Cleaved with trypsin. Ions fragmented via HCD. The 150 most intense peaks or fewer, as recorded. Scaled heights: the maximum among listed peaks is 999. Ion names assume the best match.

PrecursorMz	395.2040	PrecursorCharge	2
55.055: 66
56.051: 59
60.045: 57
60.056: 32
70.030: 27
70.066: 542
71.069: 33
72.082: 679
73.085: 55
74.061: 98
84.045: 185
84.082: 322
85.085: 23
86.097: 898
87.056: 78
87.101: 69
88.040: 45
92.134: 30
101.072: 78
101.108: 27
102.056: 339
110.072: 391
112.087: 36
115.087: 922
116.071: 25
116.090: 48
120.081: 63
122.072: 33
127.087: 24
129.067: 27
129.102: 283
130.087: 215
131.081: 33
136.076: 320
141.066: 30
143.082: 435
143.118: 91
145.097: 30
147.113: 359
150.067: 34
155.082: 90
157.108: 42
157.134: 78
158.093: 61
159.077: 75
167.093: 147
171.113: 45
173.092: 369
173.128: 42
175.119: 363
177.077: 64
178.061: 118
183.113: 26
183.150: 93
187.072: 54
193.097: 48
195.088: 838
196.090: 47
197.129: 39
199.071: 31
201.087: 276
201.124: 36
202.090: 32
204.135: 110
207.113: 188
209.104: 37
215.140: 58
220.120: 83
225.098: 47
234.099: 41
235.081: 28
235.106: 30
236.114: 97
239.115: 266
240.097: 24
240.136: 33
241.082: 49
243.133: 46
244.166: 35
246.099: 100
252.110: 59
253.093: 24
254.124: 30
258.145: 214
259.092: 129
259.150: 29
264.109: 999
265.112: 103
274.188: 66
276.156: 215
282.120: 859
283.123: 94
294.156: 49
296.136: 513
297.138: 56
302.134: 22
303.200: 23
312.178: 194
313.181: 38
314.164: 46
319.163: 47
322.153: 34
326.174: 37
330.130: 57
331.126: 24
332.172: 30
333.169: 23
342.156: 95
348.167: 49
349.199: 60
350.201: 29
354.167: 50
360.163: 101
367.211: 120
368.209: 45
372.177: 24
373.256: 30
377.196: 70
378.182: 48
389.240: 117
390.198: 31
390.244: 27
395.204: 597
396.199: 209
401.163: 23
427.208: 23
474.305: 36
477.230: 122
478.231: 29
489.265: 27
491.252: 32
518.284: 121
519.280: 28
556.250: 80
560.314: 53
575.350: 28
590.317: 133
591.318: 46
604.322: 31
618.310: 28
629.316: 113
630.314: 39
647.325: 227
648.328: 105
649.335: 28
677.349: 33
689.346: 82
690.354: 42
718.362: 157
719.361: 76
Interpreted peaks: 84.045: immonium E-H2O, 84.082: immonium K-NH3, 85.085: immonium K-NH3 M+1, 86.097: immonium L/I, 87.101: immonium L/I M+1, 101.108: immonium K, 102.056: immonium E, 115.087: a(2), 116.090: a(2) M+1, 129.102: y(1)-H2O, 130.087: y(1)-NH3, 143.082: b(2), 147.113: y(1), 258.145: y(2)-H2O, 259.150: y(2)-H2O M+1, 276.156: y(2), 330.130: internal AEE, 354.167: internal EEL-H2O, 372.177: internal EEL, 389.240: y(3), 390.244: y(3) M+1, 395.204: prec^2, 401.163: b(4), 518.284: y(4), 629.316: y(5)-H2O, 630.314: y(5)-H2O M+1, 647.325: y(5), 648.328: y(5) M+1, 649.335: y(5) M+2, 718.362: y(6), 719.361: y(6) M+1
Putative IDs:
#1 AAEELEK, 0.50
#2 AAEEIEK, 0.50
The I/L forms fit the peaks equally well.